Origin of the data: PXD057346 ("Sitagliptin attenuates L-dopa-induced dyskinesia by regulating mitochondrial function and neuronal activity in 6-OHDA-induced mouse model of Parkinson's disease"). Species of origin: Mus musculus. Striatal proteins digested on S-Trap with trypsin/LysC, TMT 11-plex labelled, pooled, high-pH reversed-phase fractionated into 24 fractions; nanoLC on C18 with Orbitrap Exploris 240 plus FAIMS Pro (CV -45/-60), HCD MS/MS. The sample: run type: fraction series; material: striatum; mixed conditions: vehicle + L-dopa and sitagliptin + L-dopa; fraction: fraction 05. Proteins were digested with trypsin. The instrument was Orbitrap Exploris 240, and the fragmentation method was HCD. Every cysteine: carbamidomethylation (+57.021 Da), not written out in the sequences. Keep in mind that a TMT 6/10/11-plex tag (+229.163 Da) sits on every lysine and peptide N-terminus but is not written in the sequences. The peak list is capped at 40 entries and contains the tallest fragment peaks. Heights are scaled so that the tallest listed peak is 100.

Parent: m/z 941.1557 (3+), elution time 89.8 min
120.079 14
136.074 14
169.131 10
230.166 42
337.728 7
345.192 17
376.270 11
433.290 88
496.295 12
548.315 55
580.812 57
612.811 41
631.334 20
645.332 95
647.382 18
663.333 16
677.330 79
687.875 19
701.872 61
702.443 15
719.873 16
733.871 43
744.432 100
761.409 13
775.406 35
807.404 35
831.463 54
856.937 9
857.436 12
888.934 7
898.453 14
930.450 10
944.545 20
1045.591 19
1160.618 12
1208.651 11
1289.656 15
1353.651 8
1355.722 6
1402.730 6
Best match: DKPM(ox)YDEIFYTLSPVDGK
Match confidence: confident
Could also be: none close
PTMs: oxidation on M4
Molecular formula: C121[13C]12H204N23[15N]3O38S
Theoretical neutral mass: 2820.4864 Da
Intensity explained: 67%
Cleavages seen: 15 of 17
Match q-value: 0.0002
Taxon: Mus musculus
Stretches of unproven order: P3-Y5
Annotation:
| m/z | ion |
|---|---|
| 376.270 | y1 |
| 433.290 | y2 |
| 548.315 | y3 |
| 647.382 | y4 |
| 744.432 | y5 |
| 831.463 | y6 |
| 944.545 | y7 |
| 1045.591 | y8 |
| 1208.651 | y9 |
| 1355.722 | y10 |
| 856.937 | y13²⁺ |
| 345.192 | b1 |
| 702.443 | b2 |
| 612.811 | b6²⁺ |
| 1353.651 | b7 |
| 677.330 | b7²⁺ |
| 733.871 | b8²⁺ |
| 807.404 | b9²⁺ |
| 888.934 | b10²⁺ |
| 1160.618 | b6-CH4SO |
| 1289.656 | b7-CH4SO |
| 1402.730 | b8-CH4SO |
| 930.450 | b11-H2O²⁺ |
| 120.079 | imm. F |
| 136.074 | imm. Y |
| 230.166 | whole tag |
| 857.436 | y13²⁺ M+1 |